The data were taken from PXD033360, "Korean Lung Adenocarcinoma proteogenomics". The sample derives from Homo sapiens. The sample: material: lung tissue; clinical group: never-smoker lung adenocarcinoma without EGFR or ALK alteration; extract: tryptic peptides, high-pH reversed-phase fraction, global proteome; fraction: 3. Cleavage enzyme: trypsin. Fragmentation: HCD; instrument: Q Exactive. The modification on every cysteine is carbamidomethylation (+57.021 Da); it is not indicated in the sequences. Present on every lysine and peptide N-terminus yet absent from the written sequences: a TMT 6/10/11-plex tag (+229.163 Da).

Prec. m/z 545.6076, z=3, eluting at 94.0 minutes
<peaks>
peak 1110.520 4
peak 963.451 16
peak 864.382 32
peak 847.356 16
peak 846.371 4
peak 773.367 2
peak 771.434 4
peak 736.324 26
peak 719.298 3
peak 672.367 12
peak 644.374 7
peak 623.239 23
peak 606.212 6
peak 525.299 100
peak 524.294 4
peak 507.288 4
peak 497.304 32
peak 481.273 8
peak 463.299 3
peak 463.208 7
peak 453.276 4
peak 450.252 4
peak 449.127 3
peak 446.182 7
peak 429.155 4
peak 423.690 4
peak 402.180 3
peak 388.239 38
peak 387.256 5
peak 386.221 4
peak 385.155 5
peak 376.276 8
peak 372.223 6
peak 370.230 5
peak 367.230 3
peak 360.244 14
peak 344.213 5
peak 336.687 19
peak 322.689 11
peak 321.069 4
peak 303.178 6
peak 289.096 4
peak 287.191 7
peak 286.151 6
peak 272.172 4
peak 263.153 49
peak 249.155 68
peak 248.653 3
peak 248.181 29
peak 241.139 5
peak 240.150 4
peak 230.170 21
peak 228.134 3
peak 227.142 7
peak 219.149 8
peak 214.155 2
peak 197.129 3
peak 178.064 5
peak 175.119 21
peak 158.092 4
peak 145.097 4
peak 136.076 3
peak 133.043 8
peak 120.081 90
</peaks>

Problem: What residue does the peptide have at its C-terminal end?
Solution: Arginine, R.

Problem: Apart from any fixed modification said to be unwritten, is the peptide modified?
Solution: No, none.

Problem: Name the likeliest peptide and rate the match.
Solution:
1. GTHFVQLCCQR (very high)

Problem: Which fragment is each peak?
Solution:
175.119  y1 +R
303.178  y2 +Q
463.208  y3 +C
623.239  y4 +C
736.324  y5 +L
864.382  y6 +Q
963.451  y7 +V
1110.520  y8 +F
287.191  b1 +G
388.239  b2 +T
525.299  b3 +H
263.153  b3^2+
672.367  b4 +F
336.687  b4^2+
771.434  b5 +V
386.221  b5^2+
450.252  b6^2+ +Q
158.092  y1-NH3
286.151  y2-NH3
446.182  y3-NH3
606.212  y4-NH3
719.298  y5-NH3
847.356  y6-NH3
370.230  b2-H2O
507.288  b3-H2O
360.244  a2
497.304  a3
644.374  a4
228.134  int. VQ
289.096  int. CQ
321.069  int. CC
402.180  int. QLC
449.127  int. CCQ
120.081  immonium F
133.043  immonium C(cam)
230.170  whole tag

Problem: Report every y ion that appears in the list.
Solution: y1, y2, y3, y4, y5, y6, y7 and y8.